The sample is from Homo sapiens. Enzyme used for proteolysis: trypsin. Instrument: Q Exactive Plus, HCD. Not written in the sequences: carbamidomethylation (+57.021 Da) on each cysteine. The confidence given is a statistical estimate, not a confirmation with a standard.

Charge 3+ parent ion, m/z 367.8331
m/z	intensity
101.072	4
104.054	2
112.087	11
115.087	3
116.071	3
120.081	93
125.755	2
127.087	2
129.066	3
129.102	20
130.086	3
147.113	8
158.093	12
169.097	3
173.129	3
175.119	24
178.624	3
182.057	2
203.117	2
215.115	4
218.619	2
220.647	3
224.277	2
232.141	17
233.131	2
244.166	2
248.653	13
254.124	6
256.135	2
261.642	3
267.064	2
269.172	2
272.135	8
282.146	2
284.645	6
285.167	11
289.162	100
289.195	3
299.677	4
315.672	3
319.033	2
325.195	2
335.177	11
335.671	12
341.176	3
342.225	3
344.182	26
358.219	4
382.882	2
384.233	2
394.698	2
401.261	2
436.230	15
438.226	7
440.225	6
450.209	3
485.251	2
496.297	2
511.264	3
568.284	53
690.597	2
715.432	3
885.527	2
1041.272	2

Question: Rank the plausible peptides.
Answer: GARVS[+79.9663]DFGGR
Confidence: confident, 99%

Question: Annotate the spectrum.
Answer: 175.119 is y(1) +R | 232.141 is y(2) +G | 289.162 is y(3) +G | 436.230 is y(4) +F | 218.619 is y(4)^2 | 129.066 is b(2) +GA | 285.167 is b(3) +R | 384.233 is b(4) +V | 158.093 is y(1)-NH3 | 215.115 is y(2)-NH3 | 272.135 is y(3)-NH3 | 438.226 is y(8)-H3PO4^2 | 568.284 is b(6)-H3PO4 | 284.645 is b(6)-H3PO4^2 | 101.072 is a(2) | 335.177 is parent-H3PO4^3 | 112.087 is imm. R-NH3 | 120.081 is imm. F

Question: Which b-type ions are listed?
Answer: b2, b3 and b4.

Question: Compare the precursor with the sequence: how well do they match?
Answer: The computed m/z is 367.8328; the error is therefore +1.0 ppm.

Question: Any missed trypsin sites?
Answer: After R3; 1 in total.